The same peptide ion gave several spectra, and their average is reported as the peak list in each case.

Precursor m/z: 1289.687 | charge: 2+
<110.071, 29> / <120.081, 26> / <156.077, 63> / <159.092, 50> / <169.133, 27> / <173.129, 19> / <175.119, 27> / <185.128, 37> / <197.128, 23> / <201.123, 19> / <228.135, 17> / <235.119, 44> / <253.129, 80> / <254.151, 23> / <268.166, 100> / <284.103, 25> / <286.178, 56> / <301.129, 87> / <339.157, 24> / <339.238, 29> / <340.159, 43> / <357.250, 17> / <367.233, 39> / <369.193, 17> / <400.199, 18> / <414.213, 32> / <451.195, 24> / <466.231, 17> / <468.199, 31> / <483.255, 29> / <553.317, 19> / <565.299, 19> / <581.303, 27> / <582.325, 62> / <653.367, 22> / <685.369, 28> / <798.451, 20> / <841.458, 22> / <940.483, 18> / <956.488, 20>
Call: LATVWNIPVATNVATADFIIQSPH
Estimated confidence: very likely
Not ruled out: none
Modifications: none
Monoisotopic mass: 2577.3591 Da
Explained intensity: 80%
Bonds covered: 10 of 23
Protein match: Methylglyoxal synthase (mgsA, P0A731)
Protein positions: 108-131
Organism: Escherichia coli
Explained peaks:
<110.071, 29> "Imm-H" / <120.081, 26> "Imm-F" / <156.077, 63> "y1" / <159.092, 50> "Imm-W" / <169.133, 27> "PV-28 internal" / <173.129, 19> "TV-28 internal" / <175.119, 27> "?" / <185.128, 37> "b2" / <197.128, 23> "PV internal" / <201.123, 19> "TV internal" / <228.135, 17> "NI internal" / <235.119, 44> "y2-18" / <253.129, 80> "y2" / <254.151, 23> "?" / <268.166, 100> "b3-18" / <284.103, 25> "?" / <286.178, 56> "b3" / <301.129, 87> "WN internal" / <339.157, 24> "?" / <339.238, 29> "?" / <340.159, 43> "y3" / <357.250, 17> "?" / <367.233, 39> "b4-18" / <369.193, 17> "?" / <400.199, 18> "VWN internal" / <414.213, 32> "WNI internal" / <451.195, 24> "y4-17" / <466.231, 17> "?" / <468.199, 31> "?" / <483.255, 29> "PVATN internal" / <553.317, 19> "b5-18" / <565.299, 19> "?" / <581.303, 27> "y5" / <582.325, 62> "PVATNV internal" / <653.367, 22> "?" / <685.369, 28> "b6" / <798.451, 20> "b7" / <841.458, 22> "y7" / <940.483, 18> "?" / <956.488, 20> "y8"

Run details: The sample under study is from Escherichia coli. For these spectra the fragmentation method was HCD.